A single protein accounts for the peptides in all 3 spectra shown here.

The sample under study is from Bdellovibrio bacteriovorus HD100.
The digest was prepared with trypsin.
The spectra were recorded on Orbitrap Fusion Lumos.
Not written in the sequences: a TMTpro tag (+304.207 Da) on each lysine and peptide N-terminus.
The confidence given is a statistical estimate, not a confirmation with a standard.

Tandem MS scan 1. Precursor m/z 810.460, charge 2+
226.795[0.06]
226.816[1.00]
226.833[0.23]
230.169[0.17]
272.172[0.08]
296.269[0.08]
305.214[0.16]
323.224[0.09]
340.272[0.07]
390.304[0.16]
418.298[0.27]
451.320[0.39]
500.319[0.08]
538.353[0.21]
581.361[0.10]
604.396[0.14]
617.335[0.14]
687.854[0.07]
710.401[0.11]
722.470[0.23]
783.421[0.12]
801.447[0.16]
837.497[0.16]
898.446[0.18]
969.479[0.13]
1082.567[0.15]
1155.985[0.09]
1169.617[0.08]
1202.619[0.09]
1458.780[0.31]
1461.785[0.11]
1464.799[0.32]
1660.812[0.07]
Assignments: 451.32 is y1, 538.35 is y2, 722.47 is y4, 837.50 is y5, 1202.62 is y8, 418.30 is b1, 581.36 is b2, 783.42 is b4, 898.45 is b5, 969.48 is b6, 1082.57 is b7, 390.30 is a1, 801.45 is prec-H2O++, 305.21 is intact tag
Candidates, best first:
1) LYSDDALSK (99%)

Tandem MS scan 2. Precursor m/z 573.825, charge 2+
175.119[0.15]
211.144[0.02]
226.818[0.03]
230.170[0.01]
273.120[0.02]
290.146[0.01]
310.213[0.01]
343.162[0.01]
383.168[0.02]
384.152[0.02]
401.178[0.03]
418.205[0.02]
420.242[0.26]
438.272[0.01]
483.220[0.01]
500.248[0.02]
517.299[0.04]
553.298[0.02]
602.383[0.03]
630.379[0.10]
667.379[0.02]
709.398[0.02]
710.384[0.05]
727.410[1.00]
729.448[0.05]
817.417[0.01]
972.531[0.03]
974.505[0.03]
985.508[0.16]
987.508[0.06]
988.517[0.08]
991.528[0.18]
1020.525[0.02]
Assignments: 175.12 is y1, 290.15 is y2, 418.21 is y3, 727.41 is y6, 420.24 is b1, 517.30 is b2, 630.38 is b3, 729.45 is b4, 972.53 is b6, 273.12 is y2-NH3, 401.18 is y3-NH3, 500.25 is y4-NH3, 709.40 is y6-H2O, 710.38 is y6-NH3, 602.38 is a3, 211.14 is int. PI, 310.21 is int. PIV, 343.16 is int. VQD, 438.27 is int. PIVQ, 553.30 is int. PIVQD
Candidates, best first:
1) DPIVQDR (99%)

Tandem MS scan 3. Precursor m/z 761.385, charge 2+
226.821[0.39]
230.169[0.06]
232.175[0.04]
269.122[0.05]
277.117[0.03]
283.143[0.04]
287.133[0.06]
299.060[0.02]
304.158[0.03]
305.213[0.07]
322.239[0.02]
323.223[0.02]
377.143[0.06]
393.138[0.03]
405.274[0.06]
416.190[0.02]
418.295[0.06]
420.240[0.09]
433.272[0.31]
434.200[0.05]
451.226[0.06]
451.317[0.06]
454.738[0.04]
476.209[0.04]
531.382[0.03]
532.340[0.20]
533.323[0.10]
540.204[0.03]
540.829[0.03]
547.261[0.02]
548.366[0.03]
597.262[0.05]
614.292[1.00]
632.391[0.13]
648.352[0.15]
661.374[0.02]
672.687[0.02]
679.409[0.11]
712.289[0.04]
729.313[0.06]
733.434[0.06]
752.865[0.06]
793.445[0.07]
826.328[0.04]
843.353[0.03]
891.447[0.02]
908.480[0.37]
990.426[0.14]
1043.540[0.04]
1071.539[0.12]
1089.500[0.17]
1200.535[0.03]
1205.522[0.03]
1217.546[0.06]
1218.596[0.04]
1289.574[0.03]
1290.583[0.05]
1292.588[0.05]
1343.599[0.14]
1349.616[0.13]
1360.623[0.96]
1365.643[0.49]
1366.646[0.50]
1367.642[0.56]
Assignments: 304.16 is y2, 451.23 is y3, 614.29 is y4, 729.31 is y5, 843.35 is y6, 990.43 is y7, 1089.50 is y8, 433.27 is b1, 532.34 is b2, 679.41 is b3, 793.45 is b4, 908.48 is b5, 1071.54 is b6, 1218.60 is b7, 287.13 is y2-NH3, 434.20 is y3-NH3, 597.26 is y4-NH3, 712.29 is y5-NH3, 826.33 is y6-NH3, 891.45 is b5-NH3, 405.27 is a1, 1043.54 is a6, 752.87 is prec-NH3++, 377.14 is int. FND, 393.14 is int. NDY, 476.21 is int. VFND, 540.20 is int. FNDY, 305.21 is intact tag
Candidates, best first:
1) QVFNDYFER (99%)

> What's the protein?
peptidylprolyl isomerase (ppiD, Q6MRQ5).

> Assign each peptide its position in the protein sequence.
DPIVQDR (79-85), LYSDDALSK (168-176), QVFNDYFER (246-254).

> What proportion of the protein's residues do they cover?
Coverage = 25/269 residues = 9%.